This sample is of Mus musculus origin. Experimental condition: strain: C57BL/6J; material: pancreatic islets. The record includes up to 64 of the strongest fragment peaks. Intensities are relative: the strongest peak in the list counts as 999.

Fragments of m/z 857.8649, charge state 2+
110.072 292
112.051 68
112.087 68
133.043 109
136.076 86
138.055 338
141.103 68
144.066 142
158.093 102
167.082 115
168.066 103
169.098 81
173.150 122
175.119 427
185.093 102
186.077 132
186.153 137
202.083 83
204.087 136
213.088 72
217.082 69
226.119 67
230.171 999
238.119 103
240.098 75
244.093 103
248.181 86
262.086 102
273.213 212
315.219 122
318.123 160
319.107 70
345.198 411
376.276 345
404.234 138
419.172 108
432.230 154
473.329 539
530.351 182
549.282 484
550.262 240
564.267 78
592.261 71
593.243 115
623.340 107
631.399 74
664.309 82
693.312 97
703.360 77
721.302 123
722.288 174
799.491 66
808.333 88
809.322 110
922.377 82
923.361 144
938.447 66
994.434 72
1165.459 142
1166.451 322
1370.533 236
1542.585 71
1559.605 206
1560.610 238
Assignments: 175.119 y1 +R; 549.282 y4 +ITC[Carbamidomethyl]; 664.309 y5 +N[Deamidated]; 994.434 y8 +SN[Deamidated]Q; 1370.533 y11 +SC[Carbamidomethyl]E; 345.198 b1 +[TMT6plex]-D; 432.230 b2 +S; 592.261 b3 +C[Carbamidomethyl]; 721.302 b4 +E; 808.333 b5 +S; 923.361 b6 +N[Deamidated]; 1166.451 b8 +QN[Deamidated]; 158.093 y1-17; 318.123 y2-17; 419.172 y3-17; 404.234 a2; 564.267 a3; 693.312 a4; 112.087 immonium R-17; 133.043 immonium C(cam); 230.171 tag ion
Candidate: [TMT6plex]-DSC[Carbamidomethyl]ESN[Deamidated]QN[Deamidated]ITC[Carbamidomethyl]R - 50% or [TMT6plex]-DSC[Carbamidomethyl]ESNQ[Deamidated]N[Deamidated]ITC[Carbamidomethyl]R - 50%
The peaks do not settle the modification site.
From protein: Integrin alpha-1 (Itga1, Q3V3R4) | Residues: 875-886 | Protein's organism: Mus musculus